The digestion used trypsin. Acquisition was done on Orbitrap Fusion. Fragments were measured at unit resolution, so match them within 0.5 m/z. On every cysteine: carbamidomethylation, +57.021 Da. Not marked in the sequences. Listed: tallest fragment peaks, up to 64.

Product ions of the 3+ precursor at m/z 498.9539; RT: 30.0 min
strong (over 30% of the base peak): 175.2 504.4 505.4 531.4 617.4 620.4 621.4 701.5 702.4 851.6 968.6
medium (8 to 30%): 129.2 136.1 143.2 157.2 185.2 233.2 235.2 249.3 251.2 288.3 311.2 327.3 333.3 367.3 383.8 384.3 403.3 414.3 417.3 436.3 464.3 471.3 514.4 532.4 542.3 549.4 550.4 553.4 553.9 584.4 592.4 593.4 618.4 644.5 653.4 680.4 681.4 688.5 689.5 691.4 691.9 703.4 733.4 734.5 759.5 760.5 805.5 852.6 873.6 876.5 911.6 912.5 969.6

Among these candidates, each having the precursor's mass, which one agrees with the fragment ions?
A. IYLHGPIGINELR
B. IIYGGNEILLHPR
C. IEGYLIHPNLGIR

A. b and y ions that find a matching peak: 13 for A, 6 for B and 5 for C.

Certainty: 99%
Fragment ions:
* 136.1 = imm(Y)
* 157.2 = y1-H2O
* 175.2 = y1
* 249.3 = a2
* 288.3 = y2
* 417.3 = y3
* 531.4 = y4
* 532.4 = y4 iso1
* 553.4 = y10++
* 584.4 = b5
* 644.5 = y5
* 691.4 = y12++
* 701.5 = y6
* 851.6 = b8
* 852.6 = b8 iso1
* 911.6 = y8
* 912.5 = y8 iso1
* 968.6 = y9
* 969.6 = y9 iso1